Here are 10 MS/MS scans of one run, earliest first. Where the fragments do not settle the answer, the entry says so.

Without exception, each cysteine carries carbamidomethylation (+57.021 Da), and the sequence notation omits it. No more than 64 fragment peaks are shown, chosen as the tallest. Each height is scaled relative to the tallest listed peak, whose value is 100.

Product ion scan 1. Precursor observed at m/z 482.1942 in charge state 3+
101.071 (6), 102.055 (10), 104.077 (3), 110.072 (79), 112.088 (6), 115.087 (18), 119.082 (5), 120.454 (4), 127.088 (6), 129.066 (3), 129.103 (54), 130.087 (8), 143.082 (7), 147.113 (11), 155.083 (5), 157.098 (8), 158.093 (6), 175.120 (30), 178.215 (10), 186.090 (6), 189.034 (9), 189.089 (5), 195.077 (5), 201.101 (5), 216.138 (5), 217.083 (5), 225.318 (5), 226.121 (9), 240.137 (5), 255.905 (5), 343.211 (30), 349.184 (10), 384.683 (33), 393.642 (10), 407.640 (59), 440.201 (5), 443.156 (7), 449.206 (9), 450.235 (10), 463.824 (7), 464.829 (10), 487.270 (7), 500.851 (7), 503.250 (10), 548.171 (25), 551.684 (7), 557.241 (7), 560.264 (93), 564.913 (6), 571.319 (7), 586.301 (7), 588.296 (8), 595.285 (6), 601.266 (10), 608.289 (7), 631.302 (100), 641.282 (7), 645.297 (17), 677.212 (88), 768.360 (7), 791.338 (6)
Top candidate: M[+15.9949]D[-18.0106]SSEEHAGCPAR (low); M[+15.9949]DS[-18.0106]SEEHAGCPAR (very low); M[+15.9949]DSS[-18.0106]EEHAGCPAR (very low); M[+15.9949]DSSEE[-18.0106]HAGCPAR (very low)
Too few site-determining ions to place the modification firmly.
Ions assigned, taking the likeliest candidate:
101.071 6 int. AG-CO
102.055 10 imm E
104.077 3 ?
110.072 79 imm H
112.088 6 imm R-NH3
115.087 18 ?
119.082 5 ?
120.454 4 ?
127.088 6 ?
129.066 3 int. AG
129.103 54 ?
130.087 8 ?
143.082 7 ?
147.113 11 ?
155.083 5 ?
157.098 8 ?
158.093 6 y1-NH3
175.120 30 y1
178.215 10 ?
186.090 6 ?
189.034 9 ?
189.089 5 int. SE-CO
195.077 5 ?
201.101 5 ?
216.138 5 ?
217.083 5 int. SE
225.318 5 ?
226.121 9 ?
240.137 5 ?
255.905 5 ?
343.211 30 y3
349.184 10 ?
384.683 33 y7++
393.642 10 ?
407.640 59 b7++
440.201 5 y8-H2O++
443.156 7 b8++
449.206 9 y8++
450.235 10 ?
463.824 7 ?
464.829 10 ?
487.270 7 ?
500.851 7 ?
503.250 10 ?
548.171 25 b5
551.684 7 b10++
557.241 7 y10++
560.264 93 y5
564.913 6 ?
571.319 7 ?
586.301 7 ?
588.296 8 ?
595.285 6 ?
601.266 10 ?
608.289 7 ?
631.302 100 y6
641.282 7 ?
645.297 17 ?
677.212 88 b6
768.360 7 y7
791.338 6 ?

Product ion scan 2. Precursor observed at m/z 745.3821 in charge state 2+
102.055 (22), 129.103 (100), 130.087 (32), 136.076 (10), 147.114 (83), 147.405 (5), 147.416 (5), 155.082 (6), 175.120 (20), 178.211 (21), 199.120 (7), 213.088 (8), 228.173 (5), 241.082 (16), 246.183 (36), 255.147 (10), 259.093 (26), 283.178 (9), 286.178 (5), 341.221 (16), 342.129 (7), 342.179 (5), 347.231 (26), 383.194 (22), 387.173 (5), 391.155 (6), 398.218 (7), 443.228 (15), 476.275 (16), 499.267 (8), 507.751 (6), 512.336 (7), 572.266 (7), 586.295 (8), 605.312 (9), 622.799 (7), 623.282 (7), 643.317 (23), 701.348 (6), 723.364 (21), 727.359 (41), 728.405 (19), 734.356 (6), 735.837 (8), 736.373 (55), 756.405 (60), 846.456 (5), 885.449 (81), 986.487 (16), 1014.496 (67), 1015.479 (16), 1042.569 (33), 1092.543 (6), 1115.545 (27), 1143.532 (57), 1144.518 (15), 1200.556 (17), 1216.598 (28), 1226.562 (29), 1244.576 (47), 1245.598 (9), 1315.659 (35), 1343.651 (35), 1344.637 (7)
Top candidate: [+42.0106]-RAQTSGIEEETVK (low)
Ions assigned:
102.055 22 imm E
129.103 100 y1-H2O
130.087 32 y1-NH3
136.076 10 ?
147.114 83 y1
147.405 5 ?
147.416 5 ?
155.082 6 ?
175.120 20 ?
178.211 21 ?
199.120 7 b1
213.088 8 ?
228.173 5 y2-H2O
241.082 16 int. EE-H2O
246.183 36 y2
255.147 10 ?
259.093 26 int. EE
283.178 9 ?
286.178 5 ?
341.221 16 ?
342.129 7 ?
342.179 5 ?
347.231 26 y3
383.194 22 ?
387.173 5 ?
391.155 6 ?
398.218 7 b3
443.228 15 b8++
476.275 16 y4
499.267 8 b4
507.751 6 b9++
512.336 7 ?
572.266 7 b10++
586.295 8 b5
605.312 9 y5
622.799 7 b11++
623.282 7 ?
643.317 23 b6
701.348 6 ?
723.364 21 ?
727.359 41 ?
728.405 19 a7
734.356 6 y6
735.837 8 ?
736.373 55 parent-H2O++
756.405 60 b7
846.456 5 ?
885.449 81 b8
986.487 16 a9
1014.496 67 b9
1015.479 16 ?
1042.569 33 ?
1092.543 6 y10
1115.545 27 a10
1143.532 57 b10
1144.518 15 b10 iso1
1200.556 17 ?
1216.598 28 a11
1226.562 29 b11-H2O
1244.576 47 b11
1245.598 9 b11 iso1
1315.659 35 a12
1343.651 35 b12
1344.637 7 b12 iso1

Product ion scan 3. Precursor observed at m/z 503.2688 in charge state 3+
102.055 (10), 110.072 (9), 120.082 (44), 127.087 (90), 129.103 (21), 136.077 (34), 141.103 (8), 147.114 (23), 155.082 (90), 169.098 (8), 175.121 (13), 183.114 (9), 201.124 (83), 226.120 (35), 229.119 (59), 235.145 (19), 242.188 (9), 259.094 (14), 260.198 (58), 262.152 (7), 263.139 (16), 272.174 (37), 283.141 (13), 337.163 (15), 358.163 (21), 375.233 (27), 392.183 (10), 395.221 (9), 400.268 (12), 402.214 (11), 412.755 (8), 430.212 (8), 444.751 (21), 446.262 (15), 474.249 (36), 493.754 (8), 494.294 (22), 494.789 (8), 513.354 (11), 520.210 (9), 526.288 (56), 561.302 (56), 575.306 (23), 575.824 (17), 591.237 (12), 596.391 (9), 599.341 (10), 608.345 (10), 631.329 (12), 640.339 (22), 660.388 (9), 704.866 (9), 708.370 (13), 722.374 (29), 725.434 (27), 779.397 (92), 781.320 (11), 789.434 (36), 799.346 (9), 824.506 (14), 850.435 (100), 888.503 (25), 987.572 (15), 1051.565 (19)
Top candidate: VEEVYVEM[+15.9949]LKPR (high)
Calculated monoisotopic mass: 1506.7752 Da
Intensity explained: 40%
Bonds covered: 11 of 11
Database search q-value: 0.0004
Ions assigned:
102.055 10 imm E
110.072 9 ?
120.082 44 ?
127.087 90 ?
129.103 21 ?
136.077 34 imm Y
141.103 8 ?
147.114 23 ?
155.082 90 ?
169.098 8 ?
175.121 13 y1
183.114 9 ?
201.124 83 a2
226.120 35 ?
229.119 59 b2
235.145 19 ?
242.188 9 ?
259.094 14 ?
260.198 58 ?
262.152 7 ?
263.139 16 ?
272.174 37 y2
283.141 13 ?
337.163 15 ?
358.163 21 b3
375.233 27 ?
392.183 10 int. EVY
395.221 9 y6++
400.268 12 y3
402.214 11 ?
412.755 8 y7-CH4SO++
430.212 8 ?
444.751 21 y7++
446.262 15 ?
474.249 36 ?
493.754 8 ?
494.294 22 y8-CH4SO++
494.789 8 y8-CH4SO++ iso1
513.354 11 y4
520.210 9 ?
526.288 56 y8++
561.302 56 ?
575.306 23 ?
575.824 17 y9++
591.237 12 ?
596.391 9 y5-CH4SO
599.341 10 ?
608.345 10 y10-CH4SO++
631.329 12 y10-H2O++
640.339 22 y10++
660.388 9 y5
704.866 9 y11++
708.370 13 ?
722.374 29 ?
725.434 27 y6-CH4SO
779.397 92 ?
781.320 11 ?
789.434 36 y6
799.346 9 ?
824.506 14 y7-CH4SO
850.435 100 ?
888.503 25 y7
987.572 15 y8-CH4SO
1051.565 19 y8

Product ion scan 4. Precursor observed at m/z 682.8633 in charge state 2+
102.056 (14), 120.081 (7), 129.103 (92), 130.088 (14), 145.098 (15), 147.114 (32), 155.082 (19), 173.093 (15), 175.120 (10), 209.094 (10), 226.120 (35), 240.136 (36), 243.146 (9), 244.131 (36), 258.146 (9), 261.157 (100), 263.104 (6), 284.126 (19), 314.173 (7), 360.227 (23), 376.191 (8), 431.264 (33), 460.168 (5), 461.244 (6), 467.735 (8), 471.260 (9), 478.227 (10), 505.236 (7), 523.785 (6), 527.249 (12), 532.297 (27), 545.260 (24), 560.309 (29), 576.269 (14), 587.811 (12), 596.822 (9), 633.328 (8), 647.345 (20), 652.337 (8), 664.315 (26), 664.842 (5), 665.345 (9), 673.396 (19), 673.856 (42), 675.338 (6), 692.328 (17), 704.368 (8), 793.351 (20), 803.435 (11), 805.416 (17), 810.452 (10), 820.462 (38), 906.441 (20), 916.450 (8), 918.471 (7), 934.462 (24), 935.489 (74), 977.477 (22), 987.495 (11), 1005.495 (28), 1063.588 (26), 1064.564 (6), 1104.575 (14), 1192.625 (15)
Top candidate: ATEKDFLEAVNK (high)
Calculated monoisotopic mass: 1363.6983 Da
Intensity explained: 81%
Bonds covered: 11 of 11
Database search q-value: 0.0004
Ions assigned:
102.056 14 imm E
120.081 7 imm F
129.103 92 y1-H2O
130.088 14 y1-NH3
145.098 15 a2
147.114 32 y1
155.082 19 b2-H2O
173.093 15 b2
175.120 10 ?
209.094 10 ?
226.120 35 ?
240.136 36 int. EK-H2O
243.146 9 y2-H2O
244.131 36 y2-NH3
258.146 9 int. EK
261.157 100 y2
263.104 6 int. DF
284.126 19 b3-H2O
314.173 7 int. LEA
360.227 23 y3
376.191 8 int. DFL
431.264 33 y4
460.168 5 ?
461.244 6 int. FLEA
467.735 8 b8++
471.260 9 ?
478.227 10 ?
505.236 7 int. DFLE
523.785 6 y9-NH3++
527.249 12 b5-H2O
532.297 27 y9++
545.260 24 b5
560.309 29 y5
576.269 14 ?
587.811 12 y10-H2O++
596.822 9 y10++
633.328 8 ?
647.345 20 y11++
652.337 8 ?
664.315 26 ?
664.842 5 ?
665.345 9 ?
673.396 19 y6
673.856 42 parent-H2O++
675.338 6 ?
692.328 17 b6
704.368 8 ?
793.351 20 ?
803.435 11 y7-NH3
805.416 17 b7
810.452 10 ?
820.462 38 y7
906.441 20 ?
916.450 8 b8-H2O
918.471 7 y8-NH3
934.462 24 b8
935.489 74 y8
977.477 22 ?
987.495 11 b9-H2O
1005.495 28 b9
1063.588 26 y9
1064.564 6 ?
1104.575 14 b10
1192.625 15 y10

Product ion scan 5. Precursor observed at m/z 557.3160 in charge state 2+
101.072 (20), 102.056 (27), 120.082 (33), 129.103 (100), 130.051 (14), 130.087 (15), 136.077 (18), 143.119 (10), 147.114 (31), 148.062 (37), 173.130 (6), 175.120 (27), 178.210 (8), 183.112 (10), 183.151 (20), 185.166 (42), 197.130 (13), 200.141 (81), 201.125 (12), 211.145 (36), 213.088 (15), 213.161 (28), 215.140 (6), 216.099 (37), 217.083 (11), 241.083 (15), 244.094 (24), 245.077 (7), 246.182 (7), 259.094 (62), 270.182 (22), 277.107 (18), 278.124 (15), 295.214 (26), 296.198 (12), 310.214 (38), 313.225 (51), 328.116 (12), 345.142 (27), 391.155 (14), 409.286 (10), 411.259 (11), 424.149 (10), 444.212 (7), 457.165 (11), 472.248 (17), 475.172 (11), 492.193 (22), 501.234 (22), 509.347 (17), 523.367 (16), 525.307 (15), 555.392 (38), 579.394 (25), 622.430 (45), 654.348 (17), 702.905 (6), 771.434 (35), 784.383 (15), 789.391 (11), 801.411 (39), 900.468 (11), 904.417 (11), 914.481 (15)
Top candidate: AKIPLVTNEE (high)
Calculated monoisotopic mass: 1112.6077 Da
Intensity explained: 44%
Bonds covered: 7 of 9
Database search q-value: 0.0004
Ions assigned:
101.072 20 ?
102.056 27 imm E
120.082 33 ?
129.103 100 ?
130.051 14 y1-H2O
130.087 15 ?
136.077 18 ?
143.119 10 ?
147.114 31 ?
148.062 37 y1
173.130 6 ?
175.120 27 ?
178.210 8 ?
183.112 10 b2-NH3
183.151 20 ?
185.166 42 ?
197.130 13 ?
200.141 81 b2
201.125 12 ?
211.145 36 ?
213.088 15 ?
213.161 28 ?
215.140 6 ?
216.099 37 ?
217.083 11 ?
241.083 15 ?
244.094 24 ?
245.077 7 ?
246.182 7 ?
259.094 62 y2-H2O
270.182 22 ?
277.107 18 y2
278.124 15 ?
295.214 26 b3-H2O
296.198 12 b3-NH3
310.214 38 int. PLV
313.225 51 b3
328.116 12 ?
345.142 27 int. TNE
391.155 14 y3
409.286 10 ?
411.259 11 int. PLVT
424.149 10 ?
444.212 7 int. VTNE
457.165 11 ?
472.248 17 ?
475.172 11 y4-NH3
492.193 22 y4
501.234 22 ?
509.347 17 ?
523.367 16 b5
525.307 15 int. PLVTN
555.392 38 ?
579.394 25 ?
622.430 45 b6
654.348 17 int. PLVTNE
702.905 6 ?
771.434 35 ?
784.383 15 y7-NH3
789.391 11 ?
801.411 39 y7
900.468 11 ?
904.417 11 ?
914.481 15 y8

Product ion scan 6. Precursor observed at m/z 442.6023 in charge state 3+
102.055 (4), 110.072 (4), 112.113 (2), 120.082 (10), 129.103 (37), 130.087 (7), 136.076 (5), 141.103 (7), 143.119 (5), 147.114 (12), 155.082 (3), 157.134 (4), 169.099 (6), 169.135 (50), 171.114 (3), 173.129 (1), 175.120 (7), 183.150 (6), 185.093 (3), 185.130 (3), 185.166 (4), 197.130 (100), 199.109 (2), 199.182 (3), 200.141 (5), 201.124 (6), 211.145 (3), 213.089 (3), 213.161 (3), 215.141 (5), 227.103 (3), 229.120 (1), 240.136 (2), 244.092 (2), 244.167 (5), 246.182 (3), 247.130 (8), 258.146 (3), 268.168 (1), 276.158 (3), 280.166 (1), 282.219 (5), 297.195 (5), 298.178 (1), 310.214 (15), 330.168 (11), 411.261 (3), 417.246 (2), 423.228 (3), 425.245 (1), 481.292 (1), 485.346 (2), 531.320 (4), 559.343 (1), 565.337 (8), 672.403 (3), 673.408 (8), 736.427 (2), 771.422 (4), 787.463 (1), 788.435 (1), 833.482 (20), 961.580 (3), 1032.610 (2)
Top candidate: PVPAKPTVLFEK (high)
Calculated monoisotopic mass: 1324.7755 Da
Intensity explained: 72%
Bonds covered: 8 of 11
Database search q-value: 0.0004
Ions assigned:
102.055 4 imm E
110.072 4 ?
112.113 2 ?
120.082 10 imm F
129.103 37 y1-H2O
130.087 7 y1-NH3
136.076 5 ?
141.103 7 int. PA-CO
143.119 5 ?
147.114 12 y1
155.082 3 ?
157.134 4 ?
169.099 6 int. PA
169.135 50 a2
171.114 3 int. PT-CO
173.129 1 int. TV-CO
175.120 7 ?
183.150 6 ?
185.093 3 ?
185.130 3 ?
185.166 4 int. VL-CO
197.130 100 b2
199.109 2 int. PT
199.182 3 ?
200.141 5 int. AK
201.124 6 int. TV
211.145 3 ?
213.089 3 ?
213.161 3 int. VL
215.141 5 ?
227.103 3 ?
229.120 1 ?
240.136 2 ?
244.092 2 ?
244.167 5 ?
246.182 3 ?
247.130 8 ?
258.146 3 y2-H2O
268.168 1 int. VPA
276.158 3 y2
280.166 1 int. PTV-H2O
282.219 5 ?
297.195 5 int. PAK
298.178 1 int. PTV
310.214 15 ?
330.168 11 ?
411.261 3 int. PTVL
417.246 2 y7++
423.228 3 y3
425.245 1 ?
481.292 1 y8++
485.346 2 ?
531.320 4 ?
559.343 1 ?
565.337 8 y10++
672.403 3 ?
673.408 8 b7-H2O
736.427 2 y6
771.422 4 ?
787.463 1 ?
788.435 1 ?
833.482 20 y7
961.580 3 y8
1032.610 2 y9

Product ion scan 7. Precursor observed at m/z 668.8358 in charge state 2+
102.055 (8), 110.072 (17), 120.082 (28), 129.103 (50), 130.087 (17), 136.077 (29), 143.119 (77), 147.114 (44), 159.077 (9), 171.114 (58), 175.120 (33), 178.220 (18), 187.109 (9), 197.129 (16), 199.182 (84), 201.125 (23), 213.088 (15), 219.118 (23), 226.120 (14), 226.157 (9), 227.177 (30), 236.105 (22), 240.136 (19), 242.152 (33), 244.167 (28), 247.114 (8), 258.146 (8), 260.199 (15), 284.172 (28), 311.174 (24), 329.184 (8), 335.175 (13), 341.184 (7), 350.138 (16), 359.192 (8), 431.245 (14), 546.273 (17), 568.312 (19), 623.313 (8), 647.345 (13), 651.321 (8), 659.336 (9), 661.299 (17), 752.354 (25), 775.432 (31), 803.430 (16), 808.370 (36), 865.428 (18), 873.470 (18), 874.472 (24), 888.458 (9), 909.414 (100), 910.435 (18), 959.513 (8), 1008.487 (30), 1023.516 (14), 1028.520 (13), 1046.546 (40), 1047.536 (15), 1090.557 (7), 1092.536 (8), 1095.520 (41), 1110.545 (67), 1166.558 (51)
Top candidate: AVASVTFDDFHK (high)
Calculated monoisotopic mass: 1335.6459 Da
Intensity explained: 50%
Bonds covered: 10 of 11
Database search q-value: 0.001
Ions assigned:
102.055 8 ?
110.072 17 imm H
120.082 28 imm F
129.103 50 y1-H2O
130.087 17 y1-NH3
136.077 29 ?
143.119 77 a2
147.114 44 y1
159.077 9 int. AS
171.114 58 b2
175.120 33 ?
178.220 18 ?
187.109 9 int. SV
197.129 16 ?
199.182 84 ?
201.125 23 int. VT
213.088 15 ?
219.118 23 ?
226.120 14 ?
226.157 9 ?
227.177 30 ?
236.105 22 ?
240.136 19 int. VAS-H2O
242.152 33 b3
244.167 28 ?
247.114 8 ?
258.146 8 int. VAS
260.199 15 ?
284.172 28 y2
311.174 24 b4-H2O
329.184 8 b4
335.175 13 ?
341.184 7 ?
350.138 16 ?
359.192 8 int. ASVT
431.245 14 y3
546.273 17 y4
568.312 19 ?
623.313 8 ?
647.345 13 ?
651.321 8 ?
659.336 9 ?
661.299 17 y5
752.354 25 ?
775.432 31 ?
803.430 16 ?
808.370 36 y6
865.428 18 ?
873.470 18 ?
874.472 24 ?
888.458 9 ?
909.414 100 y7
910.435 18 ?
959.513 8 ?
1008.487 30 y8
1023.516 14 ?
1028.520 13 ?
1046.546 40 ?
1047.536 15 ?
1090.557 7 ?
1092.536 8 ?
1095.520 41 y9
1110.545 67 ?
1166.558 51 y10

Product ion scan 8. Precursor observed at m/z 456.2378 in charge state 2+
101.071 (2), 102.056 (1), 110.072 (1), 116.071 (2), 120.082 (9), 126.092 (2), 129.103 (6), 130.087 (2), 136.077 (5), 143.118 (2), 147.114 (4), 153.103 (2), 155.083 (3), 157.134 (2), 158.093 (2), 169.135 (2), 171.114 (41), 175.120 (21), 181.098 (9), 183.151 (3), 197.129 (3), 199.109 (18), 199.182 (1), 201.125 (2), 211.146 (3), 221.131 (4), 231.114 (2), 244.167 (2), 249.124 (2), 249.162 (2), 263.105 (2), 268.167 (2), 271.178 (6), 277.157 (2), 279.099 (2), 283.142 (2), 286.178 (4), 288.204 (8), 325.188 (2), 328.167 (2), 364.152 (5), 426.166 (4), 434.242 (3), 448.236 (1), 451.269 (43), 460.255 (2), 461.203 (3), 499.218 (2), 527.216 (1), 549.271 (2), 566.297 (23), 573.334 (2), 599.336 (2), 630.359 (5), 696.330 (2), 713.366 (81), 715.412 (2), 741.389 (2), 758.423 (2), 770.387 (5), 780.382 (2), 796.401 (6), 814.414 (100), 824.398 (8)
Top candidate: PTFDYLR (high)
Calculated monoisotopic mass: 910.4549 Da
Intensity explained: 82%
Bonds covered: 6 of 6
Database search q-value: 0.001
Ions assigned:
101.071 2 ?
102.056 1 ?
110.072 1 ?
116.071 2 ?
120.082 9 imm F
126.092 2 ?
129.103 6 ?
130.087 2 ?
136.077 5 imm Y
143.118 2 ?
147.114 4 ?
153.103 2 ?
155.083 3 ?
157.134 2 ?
158.093 2 y1-NH3
169.135 2 ?
171.114 41 a2
175.120 21 y1
181.098 9 b2-H2O
183.151 3 ?
197.129 3 ?
199.109 18 b2
199.182 1 ?
201.125 2 ?
211.146 3 ?
221.131 4 int. TF-CO
231.114 2 int. TF-H2O
244.167 2 ?
249.124 2 int. TF
249.162 2 int. YL-CO
263.105 2 int. FD
268.167 2 ?
271.178 6 y2-NH3
277.157 2 int. YL
279.099 2 int. DY
283.142 2 ?
286.178 4 ?
288.204 8 y2
325.188 2 ?
328.167 2 b3-H2O
364.152 5 int. TFD
426.166 4 int. FDY
434.242 3 y3-NH3
448.236 1 ?
451.269 43 y3
460.255 2 ?
461.203 3 b4
499.218 2 ?
527.216 1 int. TFDY
549.271 2 y4-NH3
566.297 23 y4
573.334 2 ?
599.336 2 ?
630.359 5 ?
696.330 2 ?
713.366 81 y5
715.412 2 ?
741.389 2 ?
758.423 2 ?
770.387 5 ?
780.382 2 ?
796.401 6 y6-H2O
814.414 100 y6
824.398 8 ?

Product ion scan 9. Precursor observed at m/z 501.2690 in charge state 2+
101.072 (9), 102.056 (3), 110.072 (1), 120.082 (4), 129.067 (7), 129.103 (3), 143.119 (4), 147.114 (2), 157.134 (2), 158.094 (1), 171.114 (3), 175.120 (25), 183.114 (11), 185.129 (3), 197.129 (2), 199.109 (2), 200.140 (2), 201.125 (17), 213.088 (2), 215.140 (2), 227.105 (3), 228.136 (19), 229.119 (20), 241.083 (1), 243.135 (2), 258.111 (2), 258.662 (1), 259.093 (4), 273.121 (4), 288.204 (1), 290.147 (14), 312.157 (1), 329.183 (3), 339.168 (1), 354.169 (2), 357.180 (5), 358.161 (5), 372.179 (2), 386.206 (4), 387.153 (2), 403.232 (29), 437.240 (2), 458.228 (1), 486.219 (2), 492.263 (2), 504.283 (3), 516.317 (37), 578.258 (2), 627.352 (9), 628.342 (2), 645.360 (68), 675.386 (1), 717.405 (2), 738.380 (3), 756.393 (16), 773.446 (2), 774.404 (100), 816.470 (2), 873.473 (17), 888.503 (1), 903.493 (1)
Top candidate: GAVEEILDR (high)
Calculated monoisotopic mass: 1000.5189 Da
Intensity explained: 88%
Bonds covered: 7 of 8
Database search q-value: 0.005
Ions assigned:
101.072 9 a2
102.056 3 imm E
110.072 1 ?
120.082 4 ?
129.067 7 b2
129.103 3 ?
143.119 4 int. AV-CO
147.114 2 ?
157.134 2 ?
158.094 1 y1-NH3
171.114 3 int. AV
175.120 25 y1
183.114 11 ?
185.129 3 ?
197.129 2 ?
199.109 2 ?
200.140 2 a3
201.125 17 int. VE-CO
213.088 2 ?
215.140 2 int. EI-CO
227.105 3 ?
228.136 19 b3
229.119 20 int. VE
241.083 1 int. EE-H2O
243.135 2 int. EI
258.111 2 ?
258.662 1 y4++
259.093 4 int. EE
273.121 4 y2-NH3
288.204 1 ?
290.147 14 y2
312.157 1 ?
329.183 3 a4
339.168 1 b4-H2O
354.169 2 int. EEI-H2O
357.180 5 b4
358.161 5 int. VEE
372.179 2 int. EEI
386.206 4 y3-NH3
387.153 2 ?
403.232 29 y3
437.240 2 y7++
458.228 1 a5
486.219 2 b5
492.263 2 parent-H2O++
504.283 3 ?
516.317 37 y4
578.258 2 ?
627.352 9 y5-H2O
628.342 2 ?
645.360 68 y5
675.386 1 ?
717.405 2 ?
738.380 3 ?
756.393 16 y6-H2O
773.446 2 ?
774.404 100 y6
816.470 2 ?
873.473 17 y7
888.503 1 ?
903.493 1 ?

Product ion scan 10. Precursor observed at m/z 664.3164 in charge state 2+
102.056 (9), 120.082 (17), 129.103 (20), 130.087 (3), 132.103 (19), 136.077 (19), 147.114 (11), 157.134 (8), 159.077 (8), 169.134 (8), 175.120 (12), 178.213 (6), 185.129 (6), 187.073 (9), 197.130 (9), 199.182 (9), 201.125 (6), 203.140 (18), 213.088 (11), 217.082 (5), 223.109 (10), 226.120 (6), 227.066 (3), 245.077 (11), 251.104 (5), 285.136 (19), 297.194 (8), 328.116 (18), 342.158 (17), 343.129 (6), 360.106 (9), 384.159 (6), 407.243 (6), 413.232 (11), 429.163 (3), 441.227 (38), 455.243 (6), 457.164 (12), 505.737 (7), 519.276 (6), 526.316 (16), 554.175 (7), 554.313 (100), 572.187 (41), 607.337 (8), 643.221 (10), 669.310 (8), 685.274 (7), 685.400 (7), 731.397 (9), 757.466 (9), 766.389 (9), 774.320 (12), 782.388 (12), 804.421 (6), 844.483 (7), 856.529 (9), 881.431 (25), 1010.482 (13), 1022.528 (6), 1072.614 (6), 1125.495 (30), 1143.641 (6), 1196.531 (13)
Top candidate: FHGVLPDDEDAL (high)
Calculated monoisotopic mass: 1326.6092 Da
Intensity explained: 61%
Bonds covered: 8 of 11
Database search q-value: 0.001
Ions assigned:
102.056 9 imm E
120.082 17 imm F
129.103 20 ?
130.087 3 ?
132.103 19 y1
136.077 19 ?
147.114 11 ?
157.134 8 ?
159.077 8 int. DA-CO
169.134 8 ?
175.120 12 ?
178.213 6 ?
185.129 6 y2-H2O
187.073 9 int. DA
197.130 9 ?
199.182 9 ?
201.125 6 ?
203.140 18 y2
213.088 11 int. PD
217.082 5 int. DE-CO
223.109 10 ?
226.120 6 ?
227.066 3 int. DE-H2O
245.077 11 int. DE
251.104 5 ?
285.136 19 b2
297.194 8 ?
328.116 18 int. PDD
342.158 17 b3
343.129 6 ?
360.106 9 int. DDE
384.159 6 ?
407.243 6 int. HGVL
413.232 11 a4
429.163 3 ?
441.227 38 b4
455.243 6 ?
457.164 12 int. PDDE
505.737 7 b9++
519.276 6 ?
526.316 16 a5
554.175 7 ?
554.313 100 b5
572.187 41 int. PDDED
607.337 8 ?
643.221 10 int. PDDEDA
669.310 8 ?
685.274 7 ?
685.400 7 ?
731.397 9 ?
757.466 9 ?
766.389 9 b7
774.320 12 y7
782.388 12 ?
804.421 6 ?
844.483 7 ?
856.529 9 ?
881.431 25 ?
1010.482 13 ?
1022.528 6 ?
1072.614 6 ?
1125.495 30 b10
1143.641 6 ?
1196.531 13 b11

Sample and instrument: Sample conditions: run type: standard; material: synthetic tryptic peptide pool. Instrument: Orbitrap Fusion ETD, HCD. Material: synthetic peptides.